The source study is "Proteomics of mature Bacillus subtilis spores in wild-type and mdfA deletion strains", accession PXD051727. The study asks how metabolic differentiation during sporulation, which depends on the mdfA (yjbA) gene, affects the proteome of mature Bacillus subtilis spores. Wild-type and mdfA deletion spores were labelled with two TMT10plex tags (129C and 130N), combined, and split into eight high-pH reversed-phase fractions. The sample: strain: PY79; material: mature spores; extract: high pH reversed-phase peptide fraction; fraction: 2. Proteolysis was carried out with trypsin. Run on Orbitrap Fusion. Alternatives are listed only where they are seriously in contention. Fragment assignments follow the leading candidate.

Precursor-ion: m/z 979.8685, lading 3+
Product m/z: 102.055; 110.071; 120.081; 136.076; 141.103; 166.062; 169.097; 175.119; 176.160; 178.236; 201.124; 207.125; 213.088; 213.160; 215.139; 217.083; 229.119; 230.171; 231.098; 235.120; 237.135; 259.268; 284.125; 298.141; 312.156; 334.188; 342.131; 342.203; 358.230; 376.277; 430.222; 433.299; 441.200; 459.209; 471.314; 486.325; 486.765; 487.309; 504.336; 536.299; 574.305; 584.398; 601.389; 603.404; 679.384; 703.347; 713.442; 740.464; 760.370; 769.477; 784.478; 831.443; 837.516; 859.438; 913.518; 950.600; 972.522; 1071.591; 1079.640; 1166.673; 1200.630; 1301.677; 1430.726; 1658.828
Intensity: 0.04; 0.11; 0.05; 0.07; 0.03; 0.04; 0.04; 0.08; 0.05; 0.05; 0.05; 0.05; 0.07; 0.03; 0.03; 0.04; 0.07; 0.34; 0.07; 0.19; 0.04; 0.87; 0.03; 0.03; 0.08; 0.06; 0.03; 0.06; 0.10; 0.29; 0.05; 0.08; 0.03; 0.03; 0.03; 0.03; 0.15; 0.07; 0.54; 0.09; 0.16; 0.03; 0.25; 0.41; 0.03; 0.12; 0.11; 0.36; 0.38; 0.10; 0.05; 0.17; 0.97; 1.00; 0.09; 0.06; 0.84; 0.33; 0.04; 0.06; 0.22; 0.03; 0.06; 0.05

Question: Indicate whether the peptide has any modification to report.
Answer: Yes. Present: a TMT 6/10/11-plex tag on the N-terminus and a TMT 6/10/11-plex tag on K22.

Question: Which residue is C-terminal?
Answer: K, lysine.

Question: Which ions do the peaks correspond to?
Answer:
| m/z | ion |
|---|---|
| 102.055 | Imm-E |
| 110.071 | Imm-H |
| 201.124 | int. LS |
| 207.125 | int. PH-CO |
| 213.088 | int. ET-H2O |
| 213.160 | int. VI |
| 217.083 | int. TD |
| 229.119 | int. VE |
| 230.171 | intact tag |
| 231.098 | int. ET |
| 235.120 | int. PH |
| 237.135 | int. HV |
| 334.188 | int. PHV |
| 342.203 | int. IVE |
| 358.230 | b1 |
| 376.277 | y1 |
| 459.209 | int. VETE |
| 486.325 | y2-H2O |
| 487.309 | y2-NH3 |
| 504.336 | y2 |
| 574.305 | b3 |
| 603.404 | y3 |
| 703.347 | b4 |
| 740.464 | y4 |
| 760.370 | b5 |
| 831.443 | a6 |
| 837.516 | y5 |
| 859.438 | b6 |
| 950.600 | y6 |
| 972.522 | b7 |
| 1071.591 | b8 |
| 1079.640 | y7 |
| 1166.673 | y8 |
| 1200.630 | b9 |
| 1301.677 | b10 |
| 1430.726 | b11 |
| 1658.828 | b13 |

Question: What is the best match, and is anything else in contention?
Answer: (+229.16)-QTDEGVIVETEIDLSELPHVQK(+229.16)
Assignment confidence: 0.99
Probably mixed in: (+229.16)-QLLEAESEDAIIDIINQHDK(+229.16)DDDEEEEEEEAAPAPAGK(+229.16) (5+), giving y2 433.299, b2 471.314, b3 584.398, y4 601.389, b4 713.442, y6 769.477, b5 784.478, b6 913.518